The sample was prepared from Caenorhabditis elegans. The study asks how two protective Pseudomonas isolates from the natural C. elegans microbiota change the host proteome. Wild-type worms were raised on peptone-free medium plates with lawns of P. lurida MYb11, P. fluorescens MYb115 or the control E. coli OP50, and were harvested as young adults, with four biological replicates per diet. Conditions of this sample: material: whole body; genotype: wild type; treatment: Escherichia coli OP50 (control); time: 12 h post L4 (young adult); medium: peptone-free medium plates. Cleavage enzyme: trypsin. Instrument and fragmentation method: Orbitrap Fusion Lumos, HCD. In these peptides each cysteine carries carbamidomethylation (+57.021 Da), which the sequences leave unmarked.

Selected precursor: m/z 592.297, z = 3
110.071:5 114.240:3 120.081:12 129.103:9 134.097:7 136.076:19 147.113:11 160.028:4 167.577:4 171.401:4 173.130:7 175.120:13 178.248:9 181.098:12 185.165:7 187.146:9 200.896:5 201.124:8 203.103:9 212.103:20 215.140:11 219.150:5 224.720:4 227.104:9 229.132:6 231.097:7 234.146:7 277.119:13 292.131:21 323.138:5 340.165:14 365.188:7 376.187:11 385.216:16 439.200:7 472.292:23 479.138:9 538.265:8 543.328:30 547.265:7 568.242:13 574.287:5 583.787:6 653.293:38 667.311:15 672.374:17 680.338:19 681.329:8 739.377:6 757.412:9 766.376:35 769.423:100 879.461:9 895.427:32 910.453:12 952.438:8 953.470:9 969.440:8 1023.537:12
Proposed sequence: YQFEVPNQPEAPTVR, 99%
Explained intensity: 41%
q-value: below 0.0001
Protein match: Twitchin (unc-22, Q23551)
Residues: 5326-5340
Peak identities: 120.08 immonium F, 136.08 immonium Y, 175.12 y1, 292.13 b2, 340.17 int. PNQ, 376.19 int. FEV, 385.22 y7(2+), 439.20 b3, 472.29 y4, 543.33 y5, 568.24 b4, 667.31 b5, 672.37 y6, 769.42 y7